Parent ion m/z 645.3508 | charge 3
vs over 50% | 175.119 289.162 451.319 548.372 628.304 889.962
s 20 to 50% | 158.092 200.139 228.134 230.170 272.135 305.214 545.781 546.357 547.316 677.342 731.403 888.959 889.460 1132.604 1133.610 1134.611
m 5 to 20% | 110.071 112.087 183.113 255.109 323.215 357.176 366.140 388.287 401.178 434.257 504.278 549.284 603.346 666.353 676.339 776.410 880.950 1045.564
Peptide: (+304.21)-RANENSNIQVLSER
How sure: high
Formula: C73[13C]7H137N25[15N]2O28
Precursor error: +0.2 ppm
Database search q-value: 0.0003
Source protein: Pre-mRNA 3'-end-processing factor FIP1 (FIP1L1, Q6UN15)
Species: Homo sapiens
Precursor neutral mass: 1933.031 Da
Residues the ladder does not order: R1-N5, S6-N7, L11-E13
Peak identities: 175.12 y1, 545.78 b7(2+), 158.09 y1-17, 305.21 tag ion, 731.40 y6, 666.35 b9(2+), 603.35 y5, 112.09 R-17 immonium, 504.28 y4, 1045.56 y9

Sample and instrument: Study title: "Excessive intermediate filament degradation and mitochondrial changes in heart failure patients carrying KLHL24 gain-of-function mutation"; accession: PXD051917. Sample origin: Homo sapiens. Digestion enzyme: trypsin. Peptides were fragmented with HCD and the spectra were recorded on Orbitrap Exploris 480.